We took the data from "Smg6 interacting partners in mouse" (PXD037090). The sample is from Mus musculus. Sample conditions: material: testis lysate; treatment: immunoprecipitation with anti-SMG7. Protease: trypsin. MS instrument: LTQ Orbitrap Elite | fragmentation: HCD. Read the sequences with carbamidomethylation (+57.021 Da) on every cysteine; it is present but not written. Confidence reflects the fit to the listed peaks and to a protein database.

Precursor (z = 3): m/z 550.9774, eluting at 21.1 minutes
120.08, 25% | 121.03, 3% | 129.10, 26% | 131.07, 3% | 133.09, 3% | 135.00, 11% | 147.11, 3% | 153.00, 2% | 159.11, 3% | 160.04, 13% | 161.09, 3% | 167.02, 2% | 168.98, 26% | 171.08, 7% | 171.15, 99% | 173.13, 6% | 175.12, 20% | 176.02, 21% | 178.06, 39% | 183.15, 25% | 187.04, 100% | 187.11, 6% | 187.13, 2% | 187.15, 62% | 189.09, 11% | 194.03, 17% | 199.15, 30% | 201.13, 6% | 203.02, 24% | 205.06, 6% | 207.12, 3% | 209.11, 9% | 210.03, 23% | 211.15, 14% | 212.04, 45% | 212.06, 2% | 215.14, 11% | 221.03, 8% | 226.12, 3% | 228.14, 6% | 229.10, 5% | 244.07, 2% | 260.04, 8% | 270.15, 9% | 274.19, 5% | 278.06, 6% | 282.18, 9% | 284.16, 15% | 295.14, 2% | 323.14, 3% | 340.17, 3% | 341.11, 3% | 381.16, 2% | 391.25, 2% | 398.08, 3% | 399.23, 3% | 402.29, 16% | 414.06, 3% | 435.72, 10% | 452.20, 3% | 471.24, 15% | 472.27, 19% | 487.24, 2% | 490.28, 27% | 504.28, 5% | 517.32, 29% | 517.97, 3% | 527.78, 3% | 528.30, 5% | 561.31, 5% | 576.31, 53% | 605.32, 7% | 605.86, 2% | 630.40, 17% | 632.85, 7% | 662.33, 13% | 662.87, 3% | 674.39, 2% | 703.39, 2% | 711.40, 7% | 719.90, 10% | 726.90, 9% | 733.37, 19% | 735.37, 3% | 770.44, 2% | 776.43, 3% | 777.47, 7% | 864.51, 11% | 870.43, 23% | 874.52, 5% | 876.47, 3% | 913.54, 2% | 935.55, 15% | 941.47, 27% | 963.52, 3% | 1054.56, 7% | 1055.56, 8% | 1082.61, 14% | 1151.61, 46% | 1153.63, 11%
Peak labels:
ion	m/z
y1	175.12
y2	274.19
y3	402.29
y4	517.32
y5	630.40
y6	777.47
y7	864.51
y8	935.55
y9	1082.61
y10^2	605.86
y11^2	662.87
y12^2	719.90
y13^3	517.97
y12-NH3^2	711.40
b7-NH3	770.44
F immonium	120.08
Peptide candidates: {"VLNNKFASFIDKVR": 0.90}
Modified residues: none
Formula: C76H123N21O20
Intensity explained: 14%
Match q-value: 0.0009
Neutral mass: 1649.910 Da
Order not shown by the fragments: none